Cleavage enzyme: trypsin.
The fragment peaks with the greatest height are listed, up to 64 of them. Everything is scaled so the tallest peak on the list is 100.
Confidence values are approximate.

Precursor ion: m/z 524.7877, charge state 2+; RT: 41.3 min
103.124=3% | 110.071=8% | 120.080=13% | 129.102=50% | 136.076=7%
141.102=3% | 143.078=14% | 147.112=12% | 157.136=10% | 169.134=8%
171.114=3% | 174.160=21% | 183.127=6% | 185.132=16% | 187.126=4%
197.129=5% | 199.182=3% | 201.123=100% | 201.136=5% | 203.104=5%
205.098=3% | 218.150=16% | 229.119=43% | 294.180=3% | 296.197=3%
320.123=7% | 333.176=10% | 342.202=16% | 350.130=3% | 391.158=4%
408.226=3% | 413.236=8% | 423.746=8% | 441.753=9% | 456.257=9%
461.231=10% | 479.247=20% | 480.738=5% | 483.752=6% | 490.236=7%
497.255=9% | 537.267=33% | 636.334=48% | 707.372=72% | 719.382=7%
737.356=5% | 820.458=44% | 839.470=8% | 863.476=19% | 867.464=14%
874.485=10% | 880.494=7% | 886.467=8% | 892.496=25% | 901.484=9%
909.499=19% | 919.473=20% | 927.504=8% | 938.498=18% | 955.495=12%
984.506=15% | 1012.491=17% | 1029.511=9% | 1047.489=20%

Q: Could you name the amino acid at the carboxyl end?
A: Lysine, K.

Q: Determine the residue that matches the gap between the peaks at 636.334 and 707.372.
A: That is a gap of 71.038, so it matches alanine (A) (residue mass 71.037).

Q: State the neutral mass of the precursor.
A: Computed: 1047.561 Da. Method: (m/z − 1.00728) × 2.

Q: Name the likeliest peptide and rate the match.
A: DIIAVGFDAK
How sure: high, 99%
Lower-ranked matches: -

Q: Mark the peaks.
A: 147.112 (y1+), 218.150 (y2+), 333.176 (y3+), 537.267 (y5+), 636.334 (y6+), 707.372 (y7+), 820.458 (y8+), 229.119 (b2+), 342.202 (b3+), 413.236 (b4+), 129.102 (y1-H2O+), 201.123 (a2+), 171.114 (int. AV), 205.098 (int. GF), 320.123 (int. GFD), 391.158 (int. GFDA), 120.080 (immonium F)

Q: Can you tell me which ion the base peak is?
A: Peak m/z 201.123 -> a2+: the first 2 residues (DI), charge 1+, minus CO.

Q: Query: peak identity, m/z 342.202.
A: You are looking at b3+ at m/z 342.202, which corresponds to the first 3 residues (DII), charge 1+.

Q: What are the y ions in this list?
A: y1, y2, y3, y5, y6, y7 and y8.

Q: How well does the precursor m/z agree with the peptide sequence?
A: Error in ppm: +0.7 (calculated m/z 524.7873).